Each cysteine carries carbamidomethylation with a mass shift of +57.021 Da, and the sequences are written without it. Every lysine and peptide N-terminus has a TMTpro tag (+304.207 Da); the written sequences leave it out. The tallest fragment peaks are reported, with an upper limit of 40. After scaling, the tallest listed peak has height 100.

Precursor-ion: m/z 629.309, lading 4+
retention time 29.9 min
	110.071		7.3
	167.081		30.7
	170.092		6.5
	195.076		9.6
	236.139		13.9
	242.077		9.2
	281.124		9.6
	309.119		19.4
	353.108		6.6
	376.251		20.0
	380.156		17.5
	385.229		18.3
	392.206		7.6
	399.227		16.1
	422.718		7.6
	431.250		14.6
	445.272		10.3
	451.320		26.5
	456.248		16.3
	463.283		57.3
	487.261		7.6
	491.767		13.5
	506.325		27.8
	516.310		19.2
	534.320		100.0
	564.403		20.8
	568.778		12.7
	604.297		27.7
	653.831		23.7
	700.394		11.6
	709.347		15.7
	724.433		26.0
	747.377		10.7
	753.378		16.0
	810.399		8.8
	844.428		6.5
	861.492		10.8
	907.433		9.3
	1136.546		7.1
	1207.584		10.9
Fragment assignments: imm H at 110.07, b1 at 376.25, y4²⁺ at 431.25, b2-H2O at 445.27, y1 at 451.32, b2 at 463.28, a3 at 506.33, b3-H2O at 516.31, b3 at 534.32, y2 at 564.40, y6²⁺ at 568.78, y7²⁺ at 604.30, y8²⁺ at 653.83, b5-H3PO4 at 700.39, y9-NH3²⁺ at 709.35, y3 at 724.43, y10²⁺ at 753.38, y11²⁺ at 810.40, y4 at 861.49, y6 at 1136.55, y7 at 1207.58
Best match: ASAPS[Phospho]PNAQVACDHCLK (very strong)
Mods: phosphorylation on S5; Theoretical neutral mass: 2513.2053 Da; Intensity explained: 67%; Cleavages seen: 12 of 16; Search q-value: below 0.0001; Source protein: E3 ubiquitin/ISG15 ligase TRIM25 (TRIM25, Q14258); Residues: 96-112; Organism: Homo sapiens; Neutral mass: 2513.207 Da

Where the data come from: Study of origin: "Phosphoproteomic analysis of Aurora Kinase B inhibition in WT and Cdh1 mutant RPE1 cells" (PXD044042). Biological source: Homo sapiens. The study asks how inhibition of Aurora kinase B with barasertib changes protein phosphorylation in wild-type and Cdh1 mutant RPE1 cells. Conditions were multiplexed with TMT16 labelling, and phosphopeptides were enriched and analysed; both runs hold the pooled labelled mix. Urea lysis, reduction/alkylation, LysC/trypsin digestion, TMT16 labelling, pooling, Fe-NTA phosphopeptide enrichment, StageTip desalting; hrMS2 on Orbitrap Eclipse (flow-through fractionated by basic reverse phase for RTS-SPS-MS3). The sample: strain: RPE1; material: cells; tmt mix: wild type and Cdh1 mutant, barasertib and untreated. Digestion: trypsin. MS2 spectra: HCD, acquired on Orbitrap Eclipse.